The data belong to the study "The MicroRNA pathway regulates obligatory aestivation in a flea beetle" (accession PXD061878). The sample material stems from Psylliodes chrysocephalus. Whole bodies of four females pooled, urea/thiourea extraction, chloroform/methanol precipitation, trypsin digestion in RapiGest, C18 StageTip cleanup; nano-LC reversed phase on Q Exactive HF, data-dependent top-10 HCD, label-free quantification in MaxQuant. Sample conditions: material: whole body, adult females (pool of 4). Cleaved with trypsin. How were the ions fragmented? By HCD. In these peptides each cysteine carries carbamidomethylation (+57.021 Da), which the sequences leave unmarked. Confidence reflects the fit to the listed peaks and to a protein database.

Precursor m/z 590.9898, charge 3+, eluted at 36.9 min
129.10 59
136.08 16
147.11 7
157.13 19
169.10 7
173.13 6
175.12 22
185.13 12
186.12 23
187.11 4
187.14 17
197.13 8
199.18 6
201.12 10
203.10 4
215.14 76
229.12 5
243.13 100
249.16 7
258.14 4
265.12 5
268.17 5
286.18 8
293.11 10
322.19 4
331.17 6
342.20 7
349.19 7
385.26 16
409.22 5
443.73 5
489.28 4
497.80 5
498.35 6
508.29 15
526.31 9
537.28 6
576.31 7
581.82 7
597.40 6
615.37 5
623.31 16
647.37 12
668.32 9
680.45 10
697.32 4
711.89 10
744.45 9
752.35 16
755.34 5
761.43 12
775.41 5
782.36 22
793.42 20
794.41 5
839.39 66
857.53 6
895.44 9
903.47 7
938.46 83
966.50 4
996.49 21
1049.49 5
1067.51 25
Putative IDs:
  GKYEIEGHIM[+15.9949]VLPIR, probability 0.99
Modifications: oxidation on M10
Elemental formula: C80H131N21O22S
Precursor mass error: -1.3 ppm
Bonds covered: 11 of 14
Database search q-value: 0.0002
Organism: Psylliodes chrysocephalus
Precursor neutral mass: 1769.948 Da
Order not fixed by the main ion series: G1-K2, I5-E6, P13-I14
Fragment assignments:
b2	186.12
y1	175.12
y13++	793.42
immonium Y	136.08
y3	385.26
y13-CH4SO++	761.43
y11++	647.37
y12++	711.89
y9++	526.31
y6	744.45
b3	349.19
y10-H2O++	581.82
b2-NH3	169.10
y5	597.40
y7	857.53
b3-H2O	331.17
y4	498.35
y11-CH4SO++	615.37
y8++	497.80
y8-NH3++	489.28